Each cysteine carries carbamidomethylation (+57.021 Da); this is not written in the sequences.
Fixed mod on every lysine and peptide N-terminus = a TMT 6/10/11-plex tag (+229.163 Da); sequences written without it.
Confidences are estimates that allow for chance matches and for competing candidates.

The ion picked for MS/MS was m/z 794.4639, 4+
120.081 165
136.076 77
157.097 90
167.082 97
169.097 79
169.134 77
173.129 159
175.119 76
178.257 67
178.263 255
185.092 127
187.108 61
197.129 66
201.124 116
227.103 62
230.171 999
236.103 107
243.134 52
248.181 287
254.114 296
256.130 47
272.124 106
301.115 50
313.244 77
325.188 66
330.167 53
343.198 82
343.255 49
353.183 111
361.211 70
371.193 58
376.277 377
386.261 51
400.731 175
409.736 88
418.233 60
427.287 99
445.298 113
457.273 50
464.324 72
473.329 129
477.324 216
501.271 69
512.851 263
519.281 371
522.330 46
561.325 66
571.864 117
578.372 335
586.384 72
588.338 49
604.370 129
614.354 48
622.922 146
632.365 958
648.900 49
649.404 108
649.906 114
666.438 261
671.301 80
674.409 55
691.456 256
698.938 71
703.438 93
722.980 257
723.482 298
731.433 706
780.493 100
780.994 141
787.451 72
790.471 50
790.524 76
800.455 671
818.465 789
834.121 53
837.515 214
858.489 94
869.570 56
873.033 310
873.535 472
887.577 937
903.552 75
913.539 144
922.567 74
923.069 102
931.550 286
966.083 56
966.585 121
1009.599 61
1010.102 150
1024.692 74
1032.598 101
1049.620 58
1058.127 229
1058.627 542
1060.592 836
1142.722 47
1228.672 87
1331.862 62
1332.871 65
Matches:
1) MGTLVSLEPSSVANDISKPVLTTK: 99%
Theoretical neutral mass: 3173.8190 Da; Error: +2.4 ppm; Backbone bonds with an ion: 23 of 23
Fragment annotation: cleaved tag (230.171), b4 (632.365), y6 (887.577), b8 (1060.592), b6 (818.465), b5 (731.433), b6-H2O (800.455), y16++ isotope (1058.627), y12++ isotope (873.535), y1 (376.277), b3 (519.281), y3 (578.372), y12++ (873.033), y9++ isotope (723.482), int(PSS-H2O) (254.114), b7 (931.550), y8++ (666.438), y9++ (722.980), y4 (691.456), y16++ (1058.127), y2 (477.324), y11++ (837.515), int(SL-CO) (173.129), y7++ (622.922), b7-H2O (913.539), y10++ isotope (780.994), a4 (604.370), int(PS) (185.092), y14++ isotope (966.585), int(SL) (201.124), int(SK) (445.298), int(PSS) (272.124), y13++ isotope (923.069), a8 (1032.598), y10++ (780.493), int(SK-H2O) (427.287), int(PS-H2O) (167.082), a5 (703.438), int(PS-CO) (157.097), int(VS-H2O) (169.097), int(PV-CO) (169.134), y5 (790.524), a7 (903.552), y13++ (922.567), b1 (361.211), b3-H2O (501.271), int(PV) (197.129), y8 isotope (1332.871), y8 (1331.862), int(EP) (227.103), y15++ (1009.599), int(VS) (187.108), b2 (418.233), int(PSSV) (371.193), y16-NH3++ (1049.620), y14++ (966.083), y6-H2O (869.570), int(SLE) (330.167), int(LE) (243.134), int(AND) (301.115), a6 (790.471), b4-H2O (614.354)

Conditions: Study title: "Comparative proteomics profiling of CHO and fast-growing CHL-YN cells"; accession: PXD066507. The analysed material came from Cricetulus griseus. Conditions of this sample: tmt channels: CHO-K1-IgG cells, CHL-YN-IgG cells, lung tissue (triplicates); fraction: 24. Proteolytic enzyme: trypsin. The fragmentation method was HCD, and the measurements were made on Orbitrap Fusion Lumos.